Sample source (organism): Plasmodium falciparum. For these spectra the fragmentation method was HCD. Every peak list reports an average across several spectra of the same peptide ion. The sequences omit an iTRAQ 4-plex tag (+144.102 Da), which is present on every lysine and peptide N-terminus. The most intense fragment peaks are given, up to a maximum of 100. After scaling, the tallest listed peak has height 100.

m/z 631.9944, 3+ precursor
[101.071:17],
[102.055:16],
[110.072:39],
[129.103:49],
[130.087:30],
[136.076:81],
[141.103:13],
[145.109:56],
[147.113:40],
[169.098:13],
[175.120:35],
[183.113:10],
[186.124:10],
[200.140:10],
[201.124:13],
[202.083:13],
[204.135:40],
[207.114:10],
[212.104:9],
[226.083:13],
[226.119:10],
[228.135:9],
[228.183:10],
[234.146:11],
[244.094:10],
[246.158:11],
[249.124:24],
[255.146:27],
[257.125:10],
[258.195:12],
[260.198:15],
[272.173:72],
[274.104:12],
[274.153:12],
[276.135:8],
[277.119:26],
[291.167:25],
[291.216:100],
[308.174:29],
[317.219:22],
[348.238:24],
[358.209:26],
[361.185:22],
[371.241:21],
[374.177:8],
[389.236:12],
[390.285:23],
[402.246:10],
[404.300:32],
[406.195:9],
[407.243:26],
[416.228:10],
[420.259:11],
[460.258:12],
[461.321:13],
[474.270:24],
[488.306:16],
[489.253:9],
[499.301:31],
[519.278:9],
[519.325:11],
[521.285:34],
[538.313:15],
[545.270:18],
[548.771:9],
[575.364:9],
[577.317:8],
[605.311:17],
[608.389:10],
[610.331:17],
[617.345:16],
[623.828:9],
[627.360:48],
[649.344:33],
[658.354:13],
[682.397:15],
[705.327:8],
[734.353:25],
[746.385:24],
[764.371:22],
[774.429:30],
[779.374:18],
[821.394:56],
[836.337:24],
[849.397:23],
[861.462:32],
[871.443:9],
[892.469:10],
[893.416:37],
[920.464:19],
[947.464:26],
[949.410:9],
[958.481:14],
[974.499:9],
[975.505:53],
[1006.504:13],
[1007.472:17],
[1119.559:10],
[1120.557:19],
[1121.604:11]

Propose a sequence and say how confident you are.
{"YVNQNGVNSFQQVPR": "99%"}

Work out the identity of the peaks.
{"101.071": "Q immonium", "136.076": "Y immonium", "145.109": "whole tag", "175.120": "y1", "186.124": "y3(2+)", "255.146": "y2-NH3", "272.173": "y2", "308.174": "b1", "371.241": "y3", "389.236": "b2-H2O", "407.243": "b2", "499.301": "y4", "521.285": "b3", "610.331": "y5-NH3", "627.360": "y5", "649.344": "b4", "774.429": "y6", "861.462": "y7", "958.481": "y8-NH3", "975.505": "y8", "1120.557": "b9"}

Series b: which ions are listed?
b1, b2, b3, b4 and b9.